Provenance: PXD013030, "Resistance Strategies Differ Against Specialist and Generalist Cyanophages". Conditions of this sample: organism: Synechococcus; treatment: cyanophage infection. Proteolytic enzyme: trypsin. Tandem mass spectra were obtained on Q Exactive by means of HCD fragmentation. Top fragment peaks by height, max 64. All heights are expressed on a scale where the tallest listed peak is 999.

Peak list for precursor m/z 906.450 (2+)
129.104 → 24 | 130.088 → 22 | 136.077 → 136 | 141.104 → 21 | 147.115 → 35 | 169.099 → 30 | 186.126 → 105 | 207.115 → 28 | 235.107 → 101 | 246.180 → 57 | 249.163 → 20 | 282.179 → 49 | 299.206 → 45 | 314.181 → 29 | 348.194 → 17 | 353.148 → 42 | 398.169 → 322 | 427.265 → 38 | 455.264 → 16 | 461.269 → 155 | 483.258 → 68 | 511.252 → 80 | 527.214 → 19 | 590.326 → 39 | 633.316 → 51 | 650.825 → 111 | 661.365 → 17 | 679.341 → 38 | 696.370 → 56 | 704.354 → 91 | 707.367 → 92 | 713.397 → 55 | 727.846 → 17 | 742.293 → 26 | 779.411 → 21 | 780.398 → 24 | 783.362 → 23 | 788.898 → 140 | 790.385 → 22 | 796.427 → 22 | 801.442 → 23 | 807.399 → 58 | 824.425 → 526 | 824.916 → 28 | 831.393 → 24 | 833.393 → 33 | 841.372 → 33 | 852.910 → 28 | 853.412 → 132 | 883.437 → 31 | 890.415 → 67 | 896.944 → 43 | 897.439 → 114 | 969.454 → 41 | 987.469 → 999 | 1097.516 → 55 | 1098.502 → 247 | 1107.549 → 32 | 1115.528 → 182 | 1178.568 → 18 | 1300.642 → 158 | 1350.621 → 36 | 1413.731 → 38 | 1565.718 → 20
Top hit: YAYLK[Carboxymethyl]QPGEAGDSQVK
Assignment confidence: fair
Neutral mass: 1810.885 Da
Assigned peaks: 130.088 y1-NH3 | 136.077 imm Y | 235.107 b2 | 246.180 y2 | 398.169 b3 | 461.269 y4 | 483.258 a4 | 511.252 b4 | 633.316 y6 | 679.341 b5-H2O | 704.354 y7 | 807.399 b6-H2O | 833.393 y8 | 890.415 y9 | 897.439 precursor-H2O 2+ | 969.454 y10-H2O | 987.469 y10 | 1097.516 y11-H2O | 1098.502 y11-NH3 | 1115.528 y11